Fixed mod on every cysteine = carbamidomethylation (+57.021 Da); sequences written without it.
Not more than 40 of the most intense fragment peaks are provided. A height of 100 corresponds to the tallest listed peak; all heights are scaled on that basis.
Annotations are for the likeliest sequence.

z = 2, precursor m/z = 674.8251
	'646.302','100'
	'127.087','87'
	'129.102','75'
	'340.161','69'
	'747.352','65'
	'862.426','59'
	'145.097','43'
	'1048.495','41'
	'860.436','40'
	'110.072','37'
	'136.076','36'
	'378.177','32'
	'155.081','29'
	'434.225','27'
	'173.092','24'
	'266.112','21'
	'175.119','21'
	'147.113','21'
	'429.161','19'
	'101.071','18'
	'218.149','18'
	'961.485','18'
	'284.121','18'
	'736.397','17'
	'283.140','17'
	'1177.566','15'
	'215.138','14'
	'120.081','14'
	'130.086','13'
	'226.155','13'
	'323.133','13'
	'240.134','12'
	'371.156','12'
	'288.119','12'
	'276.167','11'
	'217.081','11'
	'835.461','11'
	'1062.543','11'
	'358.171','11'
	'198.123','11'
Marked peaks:
646.302,y_6
129.102,y_1-H2O
340.161,b_3-H2O
747.352,y_7
1048.495,y_10
860.436,y_8
434.225,y_4
147.113,y_1
429.161,internal PDTD
218.149,y_2
284.121,b_2-NH3
283.140,b_2-H2O
130.086,y_1-NH3
288.119,internal TDA
358.171,b_3
First choice: EK[Carbamyl]GMITPDTDAK (confidence 90%)
Formula: C55H93N15O22S; Theoretical neutral mass: 1347.6340 Da; Matched intensity: 48%; Backbone bonds with an ion: 8 of 11; Protein match: ATP synthase alpha subunit C-terminal domain-containing protein (DPMN_112918, A0A9D4KHR7); Location: 50-61; Species: Dreissena polymorpha; Precursor neutral mass: 1347.636 Da

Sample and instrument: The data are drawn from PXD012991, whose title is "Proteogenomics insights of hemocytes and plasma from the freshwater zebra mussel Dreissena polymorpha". Species sampled: Dreissena polymorpha. Protein cleavage by trypsin. Spectra were acquired on Q Exactive.